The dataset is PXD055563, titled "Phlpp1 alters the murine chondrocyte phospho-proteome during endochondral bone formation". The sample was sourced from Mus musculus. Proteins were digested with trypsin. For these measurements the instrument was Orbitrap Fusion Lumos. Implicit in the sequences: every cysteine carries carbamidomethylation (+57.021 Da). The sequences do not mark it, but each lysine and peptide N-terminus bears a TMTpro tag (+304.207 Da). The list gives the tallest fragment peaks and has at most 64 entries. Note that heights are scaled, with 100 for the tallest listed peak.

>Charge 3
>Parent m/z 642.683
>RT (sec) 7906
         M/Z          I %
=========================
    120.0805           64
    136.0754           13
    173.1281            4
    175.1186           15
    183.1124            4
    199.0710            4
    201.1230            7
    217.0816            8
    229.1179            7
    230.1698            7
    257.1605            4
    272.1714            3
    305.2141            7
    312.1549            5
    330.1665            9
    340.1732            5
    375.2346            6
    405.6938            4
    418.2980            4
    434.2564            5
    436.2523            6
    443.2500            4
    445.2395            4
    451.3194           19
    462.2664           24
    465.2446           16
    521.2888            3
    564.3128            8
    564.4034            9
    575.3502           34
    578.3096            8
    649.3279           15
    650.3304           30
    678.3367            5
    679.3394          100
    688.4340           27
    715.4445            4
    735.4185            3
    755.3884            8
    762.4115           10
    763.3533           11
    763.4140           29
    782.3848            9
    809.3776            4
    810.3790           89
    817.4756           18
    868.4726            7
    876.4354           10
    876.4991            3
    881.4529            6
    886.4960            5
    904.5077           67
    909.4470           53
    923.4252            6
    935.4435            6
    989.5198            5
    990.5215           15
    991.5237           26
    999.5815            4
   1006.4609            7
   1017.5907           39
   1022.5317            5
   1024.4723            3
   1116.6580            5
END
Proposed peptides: {"CVDMVISELISTVR": "confident, 99%"}
Mods: only the fixed ones | Cleavages seen: 12 of 13 | From protein: Dynamin-1 (Dnm1, P39053) | Position in protein: 427-440 | Protein's organism: Mus musculus | Measured neutral mass: 1925.027 Da
Interpreted peaks: 173.1281 is IS-CO internal | 175.1186 is y1+ | 183.1124 is IS-H2O internal | 199.0710 is SE-H2O internal | 201.1230 is IS internal | 217.0816 is SE internal | 257.1605 is y2-NH3+ | 305.2141 is tag ion | 312.1549 is ISE-H2O internal | 330.1665 is ISE internal | 375.2346 is y3+ | 443.2500 is ISEL internal | 445.2395 is y4-NH3+ | 462.2664 is y4+ | 465.2446 is b1+ | 564.3128 is b2+ | 575.3502 is y5+ | 679.3394 is b3+ | 688.4340 is y6+ | 782.3848 is a4+ | 810.3790 is b4+ | 817.4756 is y7+ | 881.4529 is a5+ | 886.4960 is y8-H2O+ | 904.5077 is y8+ | 909.4470 is b5+ | 999.5815 is y9-H2O+ | 1017.5907 is y9+ | 1022.5317 is b6+ | 1116.6580 is y10+